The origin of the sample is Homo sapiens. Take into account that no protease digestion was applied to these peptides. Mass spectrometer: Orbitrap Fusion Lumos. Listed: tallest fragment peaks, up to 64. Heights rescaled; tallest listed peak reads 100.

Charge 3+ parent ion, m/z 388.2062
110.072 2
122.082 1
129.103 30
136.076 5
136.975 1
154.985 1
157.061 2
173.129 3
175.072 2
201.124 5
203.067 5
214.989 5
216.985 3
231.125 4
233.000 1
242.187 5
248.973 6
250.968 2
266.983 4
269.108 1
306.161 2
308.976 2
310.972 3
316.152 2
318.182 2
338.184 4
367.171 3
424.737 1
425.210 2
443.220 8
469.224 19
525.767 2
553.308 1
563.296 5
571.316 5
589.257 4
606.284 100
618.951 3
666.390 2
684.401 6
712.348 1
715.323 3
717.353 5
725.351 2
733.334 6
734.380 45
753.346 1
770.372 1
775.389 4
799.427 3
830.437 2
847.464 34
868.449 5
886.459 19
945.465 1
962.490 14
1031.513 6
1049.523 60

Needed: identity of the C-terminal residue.
Tyrosine [Y].

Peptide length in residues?
Number of residues: 9.

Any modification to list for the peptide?
No, none.

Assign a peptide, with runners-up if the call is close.
  LSDLKHMRY, probability 0.99

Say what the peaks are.
338.184 [y2], 469.224 [y3], 606.284 [y4], 734.380 [y5], 847.464 [y6], 962.490 [y7], 1049.523 [y8], 201.124 [b2], 316.152 [b3], 589.257 [y4-NH3], 717.353 [y5-NH3], 830.437 [y6-NH3], 945.465 [y7-NH3], 1031.513 [y8-H2O], 173.129 [a2], 175.072 [SD-CO internal], 203.067 [SD internal], 242.187 [LK internal], 269.108 [HM internal], 425.210 [HMR internal], 553.308 [KHMR internal], 110.072 [imm. H], 136.076 [imm. Y]

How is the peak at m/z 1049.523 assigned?
The signal at m/z 1049.523 is annotated y8: the last 8 residues (SDLKHMRY), charge 1+.

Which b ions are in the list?
b2 and b3.